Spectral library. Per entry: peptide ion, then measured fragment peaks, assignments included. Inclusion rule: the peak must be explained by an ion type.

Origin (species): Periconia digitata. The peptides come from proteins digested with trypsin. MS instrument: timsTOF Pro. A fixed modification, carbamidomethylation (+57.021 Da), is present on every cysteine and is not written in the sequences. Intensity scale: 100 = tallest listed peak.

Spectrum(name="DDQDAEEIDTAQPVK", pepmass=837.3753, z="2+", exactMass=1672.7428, m_z=[315.124, 343.230, 471.287, 474.142, 545.180, 643.370, 656.204, 657.192, 674.219, 758.402, 785.257, 803.257, 828.353, 871.478, 899.320, 916.339, 982.494, 1000.525, 1031.358, 1112.546, 1129.566, 1132.433, 1185.453, 1200.599, 1203.450, 1315.640, 1331.519, 1443.686], rel_int=[8, 23, 16, 21, 32, 19, 12, 6, 60, 100, 8, 40, 22, 75, 12, 60, 8, 95, 14, 13, 59, 17, 17, 29, 5, 9, 26, 63], ann=["internal QDA", "y3", "y4", "b4", "b5", "y6", "b6-H2O", "b6-NH3", "b6", "y7", "b7-H2O", "b7", "prec-H2O²⁺", "y8", "b8-NH3", "b8", "y9-H2O", "y9", "b9", "y10-NH3", "y10", "b10", "b11-H2O", "y11", "b11", "y12", "b12", "y13"])
Confidence: confident

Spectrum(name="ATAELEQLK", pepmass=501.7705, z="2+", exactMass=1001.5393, m_z=[314.171, 345.176, 371.221, 373.164, 388.253, 443.208, 493.265, 499.281, 517.293, 615.290, 630.376, 741.411, 759.418, 812.448, 830.456, 913.494, 931.504], rel_int=[1, 1, 5, 2, 3, 1, 1, 2, 17, 1, 40, 9, 51, 3, 100, 6, 17], ann=["internal AEL", "a4", "y3-NH3", "b4", "y3", "internal AELE", "prec-NH3²⁺", "y4-H2O", "y4", "b6", "y5", "y6-H2O", "y6", "y7-H2O", "y7", "y8-H2O", "y8"])
Confidence: confident

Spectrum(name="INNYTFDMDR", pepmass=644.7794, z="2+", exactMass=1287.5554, m_z=[342.172, 493.198, 536.206, 579.726, 588.238, 606.282, 683.277, 784.321, 868.375, 929.387, 947.384, 1061.433, 1175.463], rel_int=[7, 4, 25, 4, 12, 7, 49, 100, 4, 9, 22, 59, 22], ann=["b3", "internal NNYT", "y4", "y9-NH3²⁺", "y9²⁺", "b5", "y5", "y6", "b7", "y7-H2O", "y7", "y8", "y9"])
Confidence: confident

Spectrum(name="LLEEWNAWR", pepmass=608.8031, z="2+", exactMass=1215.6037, m_z=[199.176, 356.214, 361.193, 432.234, 485.263, 487.211, 529.250, 546.273, 558.243, 643.340, 671.342, 715.329, 732.354, 843.387, 861.393, 972.425, 990.436, 1103.526], rel_int=[2, 4, 1, 3, 2, 1, 7, 12, 3, 3, 3, 2, 36, 6, 40, 8, 100, 17], ann=["a2", "b3", "y2", "y3", "b4", "y7-NH3²⁺", "y4-NH3", "y4", "internal WNAW", "a5", "b5", "y5-NH3", "y5", "y6-H2O", "y6", "y7-H2O", "y7", "y8"])
Confidence: confident